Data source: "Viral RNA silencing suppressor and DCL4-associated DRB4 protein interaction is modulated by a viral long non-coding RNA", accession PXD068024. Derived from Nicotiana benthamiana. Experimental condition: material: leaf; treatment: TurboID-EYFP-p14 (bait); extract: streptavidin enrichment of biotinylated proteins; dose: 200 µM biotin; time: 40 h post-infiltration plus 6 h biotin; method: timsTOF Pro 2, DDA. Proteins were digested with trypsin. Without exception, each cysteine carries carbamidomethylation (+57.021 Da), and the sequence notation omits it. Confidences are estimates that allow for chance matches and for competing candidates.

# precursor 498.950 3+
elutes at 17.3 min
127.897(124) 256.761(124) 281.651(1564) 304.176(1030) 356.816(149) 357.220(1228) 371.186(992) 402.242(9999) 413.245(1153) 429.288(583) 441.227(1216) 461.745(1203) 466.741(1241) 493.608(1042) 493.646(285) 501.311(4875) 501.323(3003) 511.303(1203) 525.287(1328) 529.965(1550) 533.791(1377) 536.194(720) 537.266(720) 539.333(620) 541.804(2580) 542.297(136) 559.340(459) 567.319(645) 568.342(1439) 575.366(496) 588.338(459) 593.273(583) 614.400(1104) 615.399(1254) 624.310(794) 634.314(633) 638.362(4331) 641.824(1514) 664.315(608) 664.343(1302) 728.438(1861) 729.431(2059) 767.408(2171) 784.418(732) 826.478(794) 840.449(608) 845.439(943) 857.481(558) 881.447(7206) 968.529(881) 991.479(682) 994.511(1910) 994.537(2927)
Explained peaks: 402.242 -> y3 | 413.245 -> b4 | 441.227 -> b9++ | 501.311 -> y4 | 539.333 -> a6 | 541.804 -> y10++ | 567.319 -> b6 | 614.400 -> y5 | 638.362 -> b7 | 728.438 -> y6 | 767.408 -> b8 | 840.449 -> y7-NH3 | 857.481 -> y7 | 881.447 -> b9 | 968.529 -> y9-NH3 | 994.537 -> b10
What it could be:
1) KGNLPGAENLVVQR, confident, 99%
PTMs: none
Elemental formula: C64H111N21O20
Explained intensity: 54%
Backbone bonds with an ion: 7 of 13
Observed mass: 1493.828 Da